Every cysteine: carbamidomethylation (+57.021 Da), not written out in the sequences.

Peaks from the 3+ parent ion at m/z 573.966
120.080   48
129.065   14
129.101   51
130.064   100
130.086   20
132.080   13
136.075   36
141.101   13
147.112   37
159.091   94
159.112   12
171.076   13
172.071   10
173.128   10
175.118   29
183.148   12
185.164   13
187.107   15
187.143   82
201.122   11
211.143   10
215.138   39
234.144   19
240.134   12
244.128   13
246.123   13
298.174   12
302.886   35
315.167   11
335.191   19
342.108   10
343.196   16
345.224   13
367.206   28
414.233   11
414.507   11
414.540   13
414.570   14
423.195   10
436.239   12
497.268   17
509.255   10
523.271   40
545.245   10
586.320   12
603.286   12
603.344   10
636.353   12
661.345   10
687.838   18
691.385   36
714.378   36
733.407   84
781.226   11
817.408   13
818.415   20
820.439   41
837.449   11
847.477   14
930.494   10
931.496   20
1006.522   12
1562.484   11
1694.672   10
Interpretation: KDVATAQWSPLSTTSK [99%]
Modifications: none
Theoretical neutral mass: 1718.8839 Da
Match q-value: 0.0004
From protein: Titin (Ttn, A2ASS6)
Measured neutral mass: 1718.876 Da
Order taken from the database: K1-D2, T5-A6
Marked peaks: y1 = 147.11, y2 = 234.14, y3 = 335.19, y4 = 436.24, y5 = 523.27, y6 = 636.35, y7 = 733.41, y7(2+) = 367.21, y8 = 820.44, y9 = 1006.52, b2 = 244.13, b3 = 343.20, b4 = 414.23, b6 = 586.32, b7 = 714.38, y1-H2O = 129.10, y1-NH3 = 130.09, b5-H2O = 497.27, SPL internal = 298.17, W immonium = 159.09

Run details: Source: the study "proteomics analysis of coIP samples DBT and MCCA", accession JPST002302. In terms of species, the sample is from Mus musculus. The sample: treatment: anti-DBT antibody pull-down. Enzymatic digestion was performed using trypsin. Fragmentation was carried out by HCD, with Q Exactive as the instrument.